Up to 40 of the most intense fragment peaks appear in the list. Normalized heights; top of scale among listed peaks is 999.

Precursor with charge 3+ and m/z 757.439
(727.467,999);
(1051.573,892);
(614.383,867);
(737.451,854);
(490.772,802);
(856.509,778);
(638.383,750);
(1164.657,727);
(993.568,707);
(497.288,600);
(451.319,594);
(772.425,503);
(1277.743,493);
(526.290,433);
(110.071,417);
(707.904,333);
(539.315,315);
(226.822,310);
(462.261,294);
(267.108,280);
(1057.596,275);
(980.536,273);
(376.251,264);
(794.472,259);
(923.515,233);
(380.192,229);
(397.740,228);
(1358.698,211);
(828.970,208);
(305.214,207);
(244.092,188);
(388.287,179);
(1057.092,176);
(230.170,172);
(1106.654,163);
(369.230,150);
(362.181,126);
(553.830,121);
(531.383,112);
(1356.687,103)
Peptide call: (+304.21)-AYVVGEGALIHELYK(+304.21) - 0.99
Cleavages seen: 14 of 14
Measured neutral mass: 2269.295 Da
Stretches of unproven order: none
Assigned peaks:
110.071 imm H
244.092 GEG internal
267.108 HE internal
305.214 whole tag
362.181 IHE-18 internal
376.251 b1
380.192 IHE internal
451.319 y1
497.288 y5^2
539.315 b2
553.830 y6^2
614.383 y2
638.383 b3
707.904 b11^2
727.467 y3
737.451 b4
772.425 b12^2
794.472 b5
828.970 b13^2
856.509 y4
923.515 b6
980.536 b7
993.568 y5
1051.573 b8
1106.654 y6
1164.657 b9
1277.743 b10

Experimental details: Protease for the digest: trypsin. Measured on Orbitrap Fusion Lumos.